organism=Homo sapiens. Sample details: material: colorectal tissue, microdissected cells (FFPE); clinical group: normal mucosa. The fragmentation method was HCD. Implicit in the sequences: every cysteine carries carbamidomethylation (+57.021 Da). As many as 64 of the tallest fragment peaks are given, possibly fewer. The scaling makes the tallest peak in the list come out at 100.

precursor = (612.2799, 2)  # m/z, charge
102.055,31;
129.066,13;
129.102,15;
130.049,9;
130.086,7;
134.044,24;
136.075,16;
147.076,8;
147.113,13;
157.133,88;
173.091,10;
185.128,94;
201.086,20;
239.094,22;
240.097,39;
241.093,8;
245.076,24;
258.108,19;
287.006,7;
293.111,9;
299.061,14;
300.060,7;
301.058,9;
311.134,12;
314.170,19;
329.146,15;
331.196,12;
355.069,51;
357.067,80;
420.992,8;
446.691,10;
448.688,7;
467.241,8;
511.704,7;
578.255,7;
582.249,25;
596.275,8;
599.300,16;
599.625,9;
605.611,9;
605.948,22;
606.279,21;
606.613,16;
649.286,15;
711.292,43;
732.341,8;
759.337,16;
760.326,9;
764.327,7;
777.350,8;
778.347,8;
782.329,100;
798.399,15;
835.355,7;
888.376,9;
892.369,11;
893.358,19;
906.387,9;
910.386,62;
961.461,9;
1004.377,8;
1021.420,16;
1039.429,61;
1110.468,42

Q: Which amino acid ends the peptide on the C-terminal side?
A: Aspartate, written D.

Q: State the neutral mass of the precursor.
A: First m/z − 1.00728, then × 2: 1222.545 Da.

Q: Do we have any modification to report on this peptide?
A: No modifications to list.

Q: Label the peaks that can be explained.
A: imm. E 102.06, y1 134.04, imm. Y 136.08, a2 157.13, int(AE-CO) 173.09, b2 185.13, int(AE) 201.09, int(EQ-H2O) 240.10, y2-H2O 245.08, int(EQ) 258.11, int(YE) 293.11, int(AEQ-H2O) 311.13, b3 314.17, int(AEQ) 329.15, y7-H2O++ 446.69, y8-NH3++ 511.70, int(ERYE) 578.26, y4 582.25, y5 711.29, y6 782.33, y7-H2O 892.37, y7-NH3 893.36, y7 910.39, y8-H2O 1021.42, y8 1039.43, y9 1110.47

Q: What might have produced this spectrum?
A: LAEQAERYED
Confidence: very high
Could also be: -

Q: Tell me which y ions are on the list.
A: y1, y4, y5, y6, y7, y8 and y9.

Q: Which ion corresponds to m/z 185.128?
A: At m/z 185.128 the ion is b2, which denotes the first 2 residues (LA), charge 1+.

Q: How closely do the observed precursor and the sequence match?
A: The calculated m/z equals 612.2806; accordingly, the error equals -1.1 ppm.

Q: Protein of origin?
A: 14-3-3 protein sigma (SFN, P31947), residues 12 to 21.